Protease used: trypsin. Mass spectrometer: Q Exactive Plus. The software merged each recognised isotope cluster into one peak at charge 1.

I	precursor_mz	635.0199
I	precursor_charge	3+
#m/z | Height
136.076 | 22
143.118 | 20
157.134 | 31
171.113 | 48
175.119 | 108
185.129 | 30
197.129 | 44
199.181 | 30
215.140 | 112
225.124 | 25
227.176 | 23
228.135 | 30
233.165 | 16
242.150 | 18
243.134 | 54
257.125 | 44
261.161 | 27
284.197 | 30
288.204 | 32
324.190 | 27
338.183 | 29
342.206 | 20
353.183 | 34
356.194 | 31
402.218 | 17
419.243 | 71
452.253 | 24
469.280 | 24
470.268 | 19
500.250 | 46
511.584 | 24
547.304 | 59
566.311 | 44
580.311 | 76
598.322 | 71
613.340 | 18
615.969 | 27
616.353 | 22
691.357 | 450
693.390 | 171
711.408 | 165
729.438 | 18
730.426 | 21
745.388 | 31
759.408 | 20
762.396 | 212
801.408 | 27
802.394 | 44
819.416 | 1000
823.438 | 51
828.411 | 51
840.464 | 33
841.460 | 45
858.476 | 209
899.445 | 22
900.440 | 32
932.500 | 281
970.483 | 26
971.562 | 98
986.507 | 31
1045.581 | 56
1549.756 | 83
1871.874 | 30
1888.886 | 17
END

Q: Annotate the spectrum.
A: 175.119 y1+; 288.204 y2+; 419.243 y3+; 547.304 y4+; 691.357 y6+; 762.396 y7+; 819.416 y8+; 932.500 y9+; 1045.581 y10+; 243.134 b2+; 342.206 b3+; 598.322 b5+; 711.408 b6+; 858.476 b7+; 971.562 b8+; 402.218 y3-NH3+; 801.408 y8-H2O+; 802.394 y8-NH3+; 225.124 b2-H2O+; 324.190 b3-H2O+; 452.253 b4-H2O+; 580.311 b5-H2O+; 693.390 b6-H2O+; 840.464 b7-H2O+; 215.140 a2+; 143.118 int LG-CO; 171.113 int LG; 199.181 int LL-CO; 227.176 int LL; 228.135 int VQ; 233.165 int LF-CO; 242.150 int QL; 257.125 int QQ; 261.161 int LF; 284.197 int LLG; 356.194 int VQQ; 469.280 int IVQQ

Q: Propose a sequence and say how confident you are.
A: EIVQQLFLLGAGSQMLR 99%

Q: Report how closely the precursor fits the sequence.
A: Error -1.0 ppm vs. calculated m/z 635.0205.

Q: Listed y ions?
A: y1, y2, y3, y4, y6, y7, y8, y9 and y10.

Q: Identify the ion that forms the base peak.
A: mz=819.416; ion=y8+; description=the last 8 residues (GAGSQMLR), charge 1+